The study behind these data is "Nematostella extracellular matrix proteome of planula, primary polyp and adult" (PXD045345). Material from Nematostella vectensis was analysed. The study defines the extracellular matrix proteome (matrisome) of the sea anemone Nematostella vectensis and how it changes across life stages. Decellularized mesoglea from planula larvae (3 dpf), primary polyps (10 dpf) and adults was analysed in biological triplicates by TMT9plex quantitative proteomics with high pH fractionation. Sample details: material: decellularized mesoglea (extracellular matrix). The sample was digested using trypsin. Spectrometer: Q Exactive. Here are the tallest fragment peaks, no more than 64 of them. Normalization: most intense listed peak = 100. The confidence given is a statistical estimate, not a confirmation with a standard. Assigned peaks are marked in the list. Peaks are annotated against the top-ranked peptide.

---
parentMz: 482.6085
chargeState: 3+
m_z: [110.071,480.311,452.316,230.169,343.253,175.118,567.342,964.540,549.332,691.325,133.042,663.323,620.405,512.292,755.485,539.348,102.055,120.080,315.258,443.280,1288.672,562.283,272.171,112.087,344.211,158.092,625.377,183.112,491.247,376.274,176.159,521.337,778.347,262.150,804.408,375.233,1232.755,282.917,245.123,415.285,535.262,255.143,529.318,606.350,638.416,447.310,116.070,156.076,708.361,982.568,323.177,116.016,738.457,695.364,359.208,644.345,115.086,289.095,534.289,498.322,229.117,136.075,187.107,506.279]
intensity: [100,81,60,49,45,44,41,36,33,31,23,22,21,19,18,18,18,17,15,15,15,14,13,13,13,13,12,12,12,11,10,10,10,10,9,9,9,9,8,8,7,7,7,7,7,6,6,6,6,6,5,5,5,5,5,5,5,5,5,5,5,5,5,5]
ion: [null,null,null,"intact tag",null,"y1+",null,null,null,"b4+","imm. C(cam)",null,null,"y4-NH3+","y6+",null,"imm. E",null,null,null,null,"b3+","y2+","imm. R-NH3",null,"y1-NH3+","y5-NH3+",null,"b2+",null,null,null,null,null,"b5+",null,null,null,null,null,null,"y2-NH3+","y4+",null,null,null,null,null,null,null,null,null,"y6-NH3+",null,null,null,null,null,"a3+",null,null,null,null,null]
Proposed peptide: [TMT6plex]-TC[Carbamidomethyl]AELITRPR (confidence 0.99)
Formula: C58[13C]4H109N18[15N]O18S | Share of listed intensity explained: 30% | Backbone bonds with an ion: 7 of 9 | Residues the ladder does not order: T1-C2, T7-R8